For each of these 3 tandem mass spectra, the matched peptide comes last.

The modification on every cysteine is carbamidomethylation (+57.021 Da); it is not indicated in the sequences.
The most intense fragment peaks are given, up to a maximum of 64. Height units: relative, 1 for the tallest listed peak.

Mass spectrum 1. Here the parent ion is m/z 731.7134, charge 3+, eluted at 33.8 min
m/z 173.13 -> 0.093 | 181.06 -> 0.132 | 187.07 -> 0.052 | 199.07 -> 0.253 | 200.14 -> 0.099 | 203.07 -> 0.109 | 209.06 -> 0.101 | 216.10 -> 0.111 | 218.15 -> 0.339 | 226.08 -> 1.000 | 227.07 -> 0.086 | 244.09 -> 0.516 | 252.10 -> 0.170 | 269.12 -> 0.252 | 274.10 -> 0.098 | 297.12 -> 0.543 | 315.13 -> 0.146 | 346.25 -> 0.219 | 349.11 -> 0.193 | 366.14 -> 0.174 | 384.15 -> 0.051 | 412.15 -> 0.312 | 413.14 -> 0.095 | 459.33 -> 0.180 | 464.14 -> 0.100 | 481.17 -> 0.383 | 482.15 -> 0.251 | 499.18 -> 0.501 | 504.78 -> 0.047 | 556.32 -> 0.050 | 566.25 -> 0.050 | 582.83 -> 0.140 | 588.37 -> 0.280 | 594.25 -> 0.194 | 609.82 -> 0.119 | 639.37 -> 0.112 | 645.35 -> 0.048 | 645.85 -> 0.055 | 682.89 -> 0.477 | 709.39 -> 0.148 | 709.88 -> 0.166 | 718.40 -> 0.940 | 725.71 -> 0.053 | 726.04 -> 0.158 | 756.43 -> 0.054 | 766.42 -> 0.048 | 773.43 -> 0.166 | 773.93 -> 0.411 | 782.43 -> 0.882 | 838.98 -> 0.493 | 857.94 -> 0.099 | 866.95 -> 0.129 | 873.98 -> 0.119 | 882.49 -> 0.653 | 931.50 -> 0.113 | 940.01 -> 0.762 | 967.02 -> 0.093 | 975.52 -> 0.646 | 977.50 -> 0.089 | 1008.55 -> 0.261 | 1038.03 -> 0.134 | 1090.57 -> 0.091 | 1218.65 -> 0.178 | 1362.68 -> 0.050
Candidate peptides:
1. ENADSLQASLRPHADELKAK | firm
Theoretical neutral mass: 2192.1186 Da
Residues whose order the peaks leave open: E1-N2, P12-D15, A19-K20
Interpreted peaks: 187.07 internal AD, 200.14 y2-H2O, 203.07 internal DS, 216.10 a2, 218.15 y2, 226.08 b2-H2O, 227.07 b2-NH3, 244.09 b2, 274.10 internal ADS, 297.12 b3-H2O, 315.13 b3, 346.25 y3, 412.15 b4-H2O, 459.33 y4, 499.18 b5-H2O, 504.78 y9^2+, 582.83 y10^2+, 588.37 y5, 639.37 y11^2+, 682.89 y12^2+, 718.40 y13^2+, 725.71 prec-H2O^3+, 726.04 prec-NH3^3+, 756.43 y7-H2O, 773.43 y14-H2O^2+, 773.93 y14-NH3^2+, 782.43 y14^2+, 838.98 y15^2+, 873.98 y16-NH3^2+, 882.49 y16^2+, 931.50 y17-NH3^2+, 940.01 y17^2+, 967.02 y18-NH3^2+, 975.52 y18^2+, 1008.55 y9

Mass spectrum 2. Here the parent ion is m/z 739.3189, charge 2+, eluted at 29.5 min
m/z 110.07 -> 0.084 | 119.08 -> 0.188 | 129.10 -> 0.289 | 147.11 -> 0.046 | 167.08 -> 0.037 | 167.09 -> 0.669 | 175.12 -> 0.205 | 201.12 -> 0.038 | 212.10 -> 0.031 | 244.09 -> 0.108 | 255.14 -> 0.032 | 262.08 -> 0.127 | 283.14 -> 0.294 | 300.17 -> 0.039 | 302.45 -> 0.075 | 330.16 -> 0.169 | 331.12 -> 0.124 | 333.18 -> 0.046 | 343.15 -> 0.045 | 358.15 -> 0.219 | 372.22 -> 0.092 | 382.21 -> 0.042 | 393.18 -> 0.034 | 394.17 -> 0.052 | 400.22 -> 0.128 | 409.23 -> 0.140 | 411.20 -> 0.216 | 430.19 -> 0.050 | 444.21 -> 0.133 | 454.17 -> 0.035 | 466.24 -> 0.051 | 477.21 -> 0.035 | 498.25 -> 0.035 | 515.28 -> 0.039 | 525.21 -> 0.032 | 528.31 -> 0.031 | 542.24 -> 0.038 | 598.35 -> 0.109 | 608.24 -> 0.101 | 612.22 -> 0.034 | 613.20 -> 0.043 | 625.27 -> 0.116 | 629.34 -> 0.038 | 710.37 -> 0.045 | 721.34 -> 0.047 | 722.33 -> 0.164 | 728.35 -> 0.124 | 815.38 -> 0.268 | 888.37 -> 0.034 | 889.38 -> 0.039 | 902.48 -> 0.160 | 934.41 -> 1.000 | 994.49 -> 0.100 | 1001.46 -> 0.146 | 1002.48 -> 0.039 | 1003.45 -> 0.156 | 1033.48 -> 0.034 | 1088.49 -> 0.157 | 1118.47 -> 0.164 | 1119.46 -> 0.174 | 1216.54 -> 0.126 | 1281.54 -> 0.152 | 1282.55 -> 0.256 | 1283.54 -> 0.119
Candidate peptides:
1. TCQSWSSMTPHR | firm
Theoretical neutral mass: 1476.6238 Da
Residues whose order the peaks leave open: T1-C2, S7-T9, P10-H11
Interpreted peaks: 110.07 immonium H, 175.12 y1, 262.08 b2, 409.23 y3, 728.35 y6, 815.38 y7, 1001.46 y8, 1088.49 y9, 1216.54 y10

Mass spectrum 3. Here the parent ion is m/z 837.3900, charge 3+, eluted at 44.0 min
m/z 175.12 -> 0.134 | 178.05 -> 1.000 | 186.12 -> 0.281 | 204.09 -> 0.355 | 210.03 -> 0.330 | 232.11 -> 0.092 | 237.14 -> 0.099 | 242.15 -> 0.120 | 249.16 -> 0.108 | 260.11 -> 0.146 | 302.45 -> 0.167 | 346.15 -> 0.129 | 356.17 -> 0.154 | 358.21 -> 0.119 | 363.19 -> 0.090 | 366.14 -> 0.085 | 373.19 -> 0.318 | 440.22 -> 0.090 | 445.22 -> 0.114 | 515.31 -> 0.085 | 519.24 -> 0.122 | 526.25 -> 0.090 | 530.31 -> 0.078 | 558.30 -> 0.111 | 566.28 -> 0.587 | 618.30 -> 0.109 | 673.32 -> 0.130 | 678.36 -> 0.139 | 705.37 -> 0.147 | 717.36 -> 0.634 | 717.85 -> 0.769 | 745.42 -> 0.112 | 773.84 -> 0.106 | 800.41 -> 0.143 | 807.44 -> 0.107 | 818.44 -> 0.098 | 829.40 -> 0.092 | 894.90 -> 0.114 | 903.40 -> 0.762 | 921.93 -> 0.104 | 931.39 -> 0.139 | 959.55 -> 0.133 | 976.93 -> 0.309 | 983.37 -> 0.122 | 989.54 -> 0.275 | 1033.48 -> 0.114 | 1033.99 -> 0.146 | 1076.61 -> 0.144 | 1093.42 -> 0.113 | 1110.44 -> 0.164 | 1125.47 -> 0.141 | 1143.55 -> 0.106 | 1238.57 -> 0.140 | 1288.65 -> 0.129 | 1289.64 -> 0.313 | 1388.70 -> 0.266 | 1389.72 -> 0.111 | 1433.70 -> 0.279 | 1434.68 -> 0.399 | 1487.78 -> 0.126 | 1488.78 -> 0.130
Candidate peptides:
1. GKCVLFPYGGCQGNGNKFYSEK | good
Theoretical neutral mass: 2509.1519 Da
Residues whose order the peaks leave open: G1-K2, P7-Q12, G13-K17, S20-K22
Interpreted peaks: 186.12 b2, 346.15 b3, 358.21 internal LFP, 363.19 y3, 373.19 internal CVL, 445.22 b4, 526.25 y4, 530.31 a5, 558.30 b5, 673.32 y5, 705.37 b6, 903.40 y16^2+, 976.93 y17^2+, 1033.48 y18^2+, 1143.55 y10

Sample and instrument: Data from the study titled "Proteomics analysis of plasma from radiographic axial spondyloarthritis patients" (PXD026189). The sample was taken from Homo sapiens. The protease here was trypsin. Recorded on Q Exactive HF.